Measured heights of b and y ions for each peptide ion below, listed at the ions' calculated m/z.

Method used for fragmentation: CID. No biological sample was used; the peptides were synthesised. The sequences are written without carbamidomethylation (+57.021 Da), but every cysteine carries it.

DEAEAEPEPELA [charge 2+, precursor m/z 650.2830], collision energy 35
1097.427  37 b(10)
1055.489  8 y(10)
984.452  13 y(9)
968.384  5 b(9)
871.332  68 b(8)
855.409  32 y(8)
784.372  100 y(7)
742.289  11 b(7)
655.330  63 y(6)
558.277  13 y(5)
516.194  61 b(5)
445.157  32 b(4)
429.234  79 y(4)
332.182  5 y(3)
316.114  13 b(3)
245.077  8 b(2)
203.139  11 y(2)

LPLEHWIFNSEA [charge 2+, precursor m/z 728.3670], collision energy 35
1245.590  3 y(10)
1237.636  11 b(10)
1150.604  26 b(9)
1132.506  3 y(9)
1036.562  38 b(8)
1003.463  3 y(8)
889.493  70 b(7)
866.404  6 y(7)
776.409  15 b(6)
683.843  100 b(11)++
680.325  9 y(6)
671.825  10 y(11)++
619.322  15 b(10)++
590.330  9 b(5)
575.806  8 b(9)++
567.241  28 y(5)
453.271  2 b(4)
420.173  6 y(4)
324.228  1 b(3)
306.130  6 y(3)

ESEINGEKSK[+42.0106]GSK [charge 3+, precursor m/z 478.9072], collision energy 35
653.336  2 y(12)++
644.804  3 b(12)++
609.820  11 y(11)++
601.288  4 b(11)++
573.251  11 b(5)
548.304  4 y(5)
545.299  26 y(10)++
488.757  100 y(9)++
461.272  19 y(4)
459.209  10 b(4)
444.209  2 b(8)++
431.735  40 y(8)++
403.224  4 y(7)++
338.703  7 y(6)++
291.166  7 y(3)
274.656  2 y(5)++
234.145  1 y(2)
147.113  1 y(1)

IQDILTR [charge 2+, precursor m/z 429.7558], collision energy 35
745.420  9 y(6)
617.362  100 y(5)
583.345  2 b(5)
502.335  10 y(4)
470.261  4 b(4)
389.251  11 y(3)
373.214  6 y(6)++
357.177  9 b(3)
276.167  5 y(2)
242.150  29 b(2)

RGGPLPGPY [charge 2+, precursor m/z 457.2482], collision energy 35
635.362  12 b(7)
578.341  1 b(6)
481.288  100 b(5)
433.208  92 y(4)
366.711  4 b(8)++
336.155  1 y(3)
279.134  12 y(2)

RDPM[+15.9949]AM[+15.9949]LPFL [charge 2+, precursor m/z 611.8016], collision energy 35
1091.501  3 b(9)
951.468  3 y(8)
847.380  100 b(7)
734.296  15 b(6)
707.380  3 y(6)
636.343  3 y(5)
587.261  4 b(5)
546.254  72 b(9)++
516.224  4 b(4)
489.307  13 y(4)
472.720  20 b(8)++
424.194  7 b(7)++
376.223  54 y(3)
369.188  3 b(3)
367.652  1 b(6)++
279.170  4 y(2)
272.135  2 b(2)